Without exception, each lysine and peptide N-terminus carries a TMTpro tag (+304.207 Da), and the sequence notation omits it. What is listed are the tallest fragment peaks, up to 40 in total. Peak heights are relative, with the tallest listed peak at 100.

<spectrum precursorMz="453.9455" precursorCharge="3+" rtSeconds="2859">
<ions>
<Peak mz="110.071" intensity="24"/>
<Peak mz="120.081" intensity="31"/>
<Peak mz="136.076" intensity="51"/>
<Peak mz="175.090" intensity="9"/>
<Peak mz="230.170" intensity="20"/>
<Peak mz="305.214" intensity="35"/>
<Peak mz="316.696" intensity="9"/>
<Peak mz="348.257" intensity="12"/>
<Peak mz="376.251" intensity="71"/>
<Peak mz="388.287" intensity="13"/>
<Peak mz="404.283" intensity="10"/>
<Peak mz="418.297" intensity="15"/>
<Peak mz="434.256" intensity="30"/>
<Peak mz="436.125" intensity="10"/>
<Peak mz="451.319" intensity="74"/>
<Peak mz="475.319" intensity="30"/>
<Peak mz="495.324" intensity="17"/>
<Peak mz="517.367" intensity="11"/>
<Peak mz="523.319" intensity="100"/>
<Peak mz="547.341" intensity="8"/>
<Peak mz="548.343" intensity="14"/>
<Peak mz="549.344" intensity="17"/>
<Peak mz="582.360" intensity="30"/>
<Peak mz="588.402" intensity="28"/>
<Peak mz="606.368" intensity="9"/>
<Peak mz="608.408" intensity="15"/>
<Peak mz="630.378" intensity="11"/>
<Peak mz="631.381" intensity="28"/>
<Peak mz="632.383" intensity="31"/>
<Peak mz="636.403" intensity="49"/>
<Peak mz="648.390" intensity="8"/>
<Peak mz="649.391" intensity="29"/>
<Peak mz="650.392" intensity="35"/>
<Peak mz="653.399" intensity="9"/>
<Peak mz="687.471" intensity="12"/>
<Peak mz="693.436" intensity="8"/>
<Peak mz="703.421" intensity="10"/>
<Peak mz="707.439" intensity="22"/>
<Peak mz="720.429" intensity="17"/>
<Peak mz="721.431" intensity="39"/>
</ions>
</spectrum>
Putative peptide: AFIAAMK
Match probability: 99%
Mods: only the fixed ones | Monoisotopic mass: 1358.8241 Da | Backbone bonds with an ion: 6 of 6 | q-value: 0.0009
What each peak is:
imm. F: 120.081
whole tag: 305.214
a1: 348.257
b1: 376.251
y1: 451.319
a2: 495.324
b2: 523.319
y2: 582.360
a3: 608.408
b3: 636.403
y3: 653.399
b4: 707.439

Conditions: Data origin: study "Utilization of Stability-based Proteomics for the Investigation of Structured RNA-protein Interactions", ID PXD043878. Sampled organism(s): Homo sapiens. Digested with trypsin. Acquisition: HCD on Orbitrap Exploris 480.